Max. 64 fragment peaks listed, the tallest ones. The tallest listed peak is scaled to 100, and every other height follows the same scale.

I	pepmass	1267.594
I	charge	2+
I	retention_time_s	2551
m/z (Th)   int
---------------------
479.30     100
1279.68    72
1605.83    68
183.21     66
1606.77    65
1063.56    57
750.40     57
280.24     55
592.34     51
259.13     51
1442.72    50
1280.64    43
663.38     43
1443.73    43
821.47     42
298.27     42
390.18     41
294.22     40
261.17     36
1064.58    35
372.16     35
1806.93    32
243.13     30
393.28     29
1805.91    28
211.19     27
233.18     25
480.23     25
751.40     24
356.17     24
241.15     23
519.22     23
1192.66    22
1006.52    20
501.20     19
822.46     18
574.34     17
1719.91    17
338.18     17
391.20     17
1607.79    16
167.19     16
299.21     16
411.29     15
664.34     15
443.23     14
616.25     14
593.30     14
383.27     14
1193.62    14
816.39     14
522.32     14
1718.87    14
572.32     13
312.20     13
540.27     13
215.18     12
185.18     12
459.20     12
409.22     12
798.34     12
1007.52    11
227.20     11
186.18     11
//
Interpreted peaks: 294.22: y2; 479.30: y4; 592.34: y5; 663.38: y6; 750.40: y7; 821.47: y8; 1006.52: y10; 1063.56: y11; 1192.66: y12; 1279.68: y13; 1442.72: y14; 1605.83: y15; 1718.87: y16; 1805.91: y17; 261.17: b2; 390.18: b3; 519.22: b4; 616.25: b5; 816.39: b7; 574.34: y5-18; 243.13: b2-18; 372.16: b3-18; 501.20: b4-18; 798.34: b7-18; 233.18: a2; 480.23: y4 M+1; 593.30: y5 M+1; 664.34: y6 M+1; 751.40: y7 M+1; 822.46: y8 M+1; 1007.52: y10 M+1; 1064.58: y11 M+1; 1193.62: y12 M+1; 1280.64: y13 M+1; 1443.73: y14 M+1; 1606.77: y15 M+1; 1719.91: y16 M+1; 1806.93: y17 M+1
Peptide candidates:
1) EMEEPISIYYSEGGQASAIGQFK | firm, 99%
PTMs: none; Monoisotopic mass: 2533.1683 Da; Intensity explained: 69%; Cleavages seen: 18 of 22; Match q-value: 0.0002; Species: Mus musculus; Observed mass: 2533.173 Da

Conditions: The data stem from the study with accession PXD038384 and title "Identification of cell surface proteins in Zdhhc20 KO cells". The sample was sourced from Mus musculus. Experimental condition: material: pancreatic cancer cells; genotype: wild type (parental); extract: cell surface biotinylation enrichment. Proteolytic enzyme: trypsin. Recorded with HCD fragmentation (instrument: Orbitrap Fusion Lumos). Expect fragment mass errors of up to 0.5 m/z.